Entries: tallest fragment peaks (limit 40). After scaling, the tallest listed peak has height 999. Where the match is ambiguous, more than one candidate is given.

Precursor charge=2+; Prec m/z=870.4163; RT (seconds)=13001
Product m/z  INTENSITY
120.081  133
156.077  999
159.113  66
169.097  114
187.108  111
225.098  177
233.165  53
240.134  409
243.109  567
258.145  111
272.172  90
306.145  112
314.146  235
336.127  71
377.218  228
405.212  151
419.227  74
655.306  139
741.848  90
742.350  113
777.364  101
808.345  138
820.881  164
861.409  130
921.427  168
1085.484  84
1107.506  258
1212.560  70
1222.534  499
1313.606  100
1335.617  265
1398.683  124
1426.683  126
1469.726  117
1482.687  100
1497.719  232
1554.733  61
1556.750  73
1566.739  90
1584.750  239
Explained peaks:
mz,ion
156.077,y1 +H
243.109,y2 +S
314.146,y3 +A
808.345,y7
921.427,y8 +I
1107.506,y9 +W
1222.534,y10 +D
1335.617,y11 +I
1482.687,y12 +F
741.848,y12 2+
777.364,y13 2+ +A
820.881,y14 2+ +S
187.108,b2 +VS
258.145,b3 +A
405.212,b4 +F
1212.560,b10
1313.606,b11 +T
1426.683,b12 +I
1497.719,b13 +A
1584.750,b14 +S
225.098,y2-H2O
169.097,b2-H2O
240.134,b3-H2O
1566.739,b14-H2O
159.113,a2
377.218,a4
1398.683,a12
1469.726,a13
1556.750,a14
861.409,prec-H2O 2+
306.145,int SAF
419.227,int SAFI
120.081,imm F
742.350,y12 2+ M+1
Top candidate: VSAFIDWIEETIASH + a sodium ion in place of a proton (+21.982 Da) (site open) (strong)

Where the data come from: Conditions of this sample: organism: human gut microbiota; material: fecal microbes (stool). The digesting enzyme was trypsin. Spectra were recorded on Orbitrap Fusion using HCD fragmentation.